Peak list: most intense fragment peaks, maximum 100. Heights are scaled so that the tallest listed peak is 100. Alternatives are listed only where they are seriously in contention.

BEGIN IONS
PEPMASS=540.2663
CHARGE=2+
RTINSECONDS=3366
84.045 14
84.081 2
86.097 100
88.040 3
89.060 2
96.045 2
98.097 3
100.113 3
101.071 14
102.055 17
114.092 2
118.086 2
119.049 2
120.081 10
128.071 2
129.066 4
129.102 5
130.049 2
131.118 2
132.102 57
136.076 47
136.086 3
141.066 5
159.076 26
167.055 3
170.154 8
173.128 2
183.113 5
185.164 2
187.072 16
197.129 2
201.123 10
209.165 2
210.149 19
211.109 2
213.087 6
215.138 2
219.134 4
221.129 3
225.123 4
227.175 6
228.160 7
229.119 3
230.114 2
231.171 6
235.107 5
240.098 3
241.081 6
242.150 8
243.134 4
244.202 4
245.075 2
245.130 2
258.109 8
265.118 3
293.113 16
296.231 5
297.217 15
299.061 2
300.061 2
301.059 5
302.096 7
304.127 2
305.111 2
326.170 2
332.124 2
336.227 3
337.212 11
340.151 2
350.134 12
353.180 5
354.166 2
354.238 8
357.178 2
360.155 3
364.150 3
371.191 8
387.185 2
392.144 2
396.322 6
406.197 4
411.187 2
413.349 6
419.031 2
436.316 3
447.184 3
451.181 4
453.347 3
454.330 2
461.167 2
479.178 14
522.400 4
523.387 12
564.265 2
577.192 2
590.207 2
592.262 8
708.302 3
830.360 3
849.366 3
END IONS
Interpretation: DAYELQEVI 98%
Modified residues: none; Formula: C48H74N10O18; Bonds covered: 6 of 8; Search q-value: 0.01; Protein match: STE20/SPS1-related proline-alanine-rich protein kinase (STK39, Q9UEW8); Location: 61-69; Taxon: Homo sapiens; Measured neutral mass: 1078.518 Da; Order taken from the database: D1-A2, Q6-E7
Fragment matches: 132.10 y1 +I, 231.17 y2 +V, 187.07 b2 +DA, 350.13 b3 +Y, 479.18 b4 +E, 592.26 b5 +L, 849.37 b7 +QE, 114.09 y1-18, 332.12 b3-18, 461.17 b4-18, 88.04 a1, 159.08 a2, 451.18 a4, 564.27 a5, 201.12 internal EV-28, 211.11 internal EV-18, 215.14 internal EL-28, 225.12 internal EL-18, 229.12 internal EV, 230.11 internal QE-28, 235.11 internal AY, 240.10 internal QE-18, 242.15 internal LQ, 243.13 internal EL, 258.11 internal QE, 265.12 internal YE-28, 293.11 internal YE, 353.18 internal ELQ-18, 357.18 internal QEV, 364.15 internal AYE, 371.19 internal ELQ, 406.20 internal YEL, 84.05 imm E-18, 86.10 imm L/I, 101.07 imm Q, 102.06 imm E, 136.08 imm Y

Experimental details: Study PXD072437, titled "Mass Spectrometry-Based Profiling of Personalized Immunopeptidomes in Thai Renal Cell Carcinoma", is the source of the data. Material from Homo sapiens was analysed. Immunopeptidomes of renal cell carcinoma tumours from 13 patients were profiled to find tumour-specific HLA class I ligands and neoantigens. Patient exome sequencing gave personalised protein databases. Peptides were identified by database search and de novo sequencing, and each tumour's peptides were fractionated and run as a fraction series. The sample: material: kidney tumour tissue; clinical group: renal cell carcinoma; extract: HLA class I immunopeptides (W6/32 immunoprecipitation); fraction: 5. Enzyme: none (no digestion step). Spectra were acquired on Q Exactive HF.